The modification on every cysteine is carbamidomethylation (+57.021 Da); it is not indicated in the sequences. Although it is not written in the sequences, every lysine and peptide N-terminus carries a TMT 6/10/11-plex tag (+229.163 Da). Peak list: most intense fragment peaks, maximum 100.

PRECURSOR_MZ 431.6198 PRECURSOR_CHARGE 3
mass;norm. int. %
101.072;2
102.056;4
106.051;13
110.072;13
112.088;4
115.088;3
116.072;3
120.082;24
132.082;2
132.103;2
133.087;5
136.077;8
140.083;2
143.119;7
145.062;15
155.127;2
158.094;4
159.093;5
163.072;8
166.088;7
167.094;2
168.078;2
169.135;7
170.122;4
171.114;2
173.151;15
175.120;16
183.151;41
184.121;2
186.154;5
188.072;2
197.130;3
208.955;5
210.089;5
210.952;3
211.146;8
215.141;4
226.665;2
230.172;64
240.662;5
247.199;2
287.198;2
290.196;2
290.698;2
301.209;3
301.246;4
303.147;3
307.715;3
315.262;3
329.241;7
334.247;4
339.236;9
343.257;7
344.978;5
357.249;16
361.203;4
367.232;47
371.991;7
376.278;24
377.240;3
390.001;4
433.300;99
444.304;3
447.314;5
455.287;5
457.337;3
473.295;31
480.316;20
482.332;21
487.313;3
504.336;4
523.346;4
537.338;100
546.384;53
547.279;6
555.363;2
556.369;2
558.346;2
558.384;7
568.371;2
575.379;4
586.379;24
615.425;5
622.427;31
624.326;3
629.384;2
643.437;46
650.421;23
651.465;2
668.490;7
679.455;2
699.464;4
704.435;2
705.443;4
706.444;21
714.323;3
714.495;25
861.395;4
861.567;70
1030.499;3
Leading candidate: HLGIPLGK (confidence 99%)
Elemental formula: C55[13C]8H107N13[15N]2O13; Calculated monoisotopic mass: 1291.8382 Da; Share of listed intensity explained: 47%; Bonds covered: 7 of 7; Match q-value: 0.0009; Protein match: Ribose-phosphate pyrophosphokinase (prsA, Q0KEP8); Cleavage: one end was not made by the enzyme; Residues the ladder does not order: none
Marked peaks: Imm-H 110.072 | b1^2 184.121 | whole tag 230.172 | b2^2 240.662 | a1 339.236 | b1 367.232 | y1 376.278 | y2 433.300 | b2 480.316 | b3 537.338 | y3 546.384 | a4 622.427 | y4 643.437 | b4 650.421

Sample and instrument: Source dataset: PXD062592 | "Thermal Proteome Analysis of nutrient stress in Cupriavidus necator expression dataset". The material is from Cupriavidus necator H16. Conditions of this sample: strain: H16; material: cells. Enzyme used for proteolysis: trypsin. Instrument used: Q Exactive. Processing: isotope clusters collapsed and converted to charge 1; other peaks left as measured.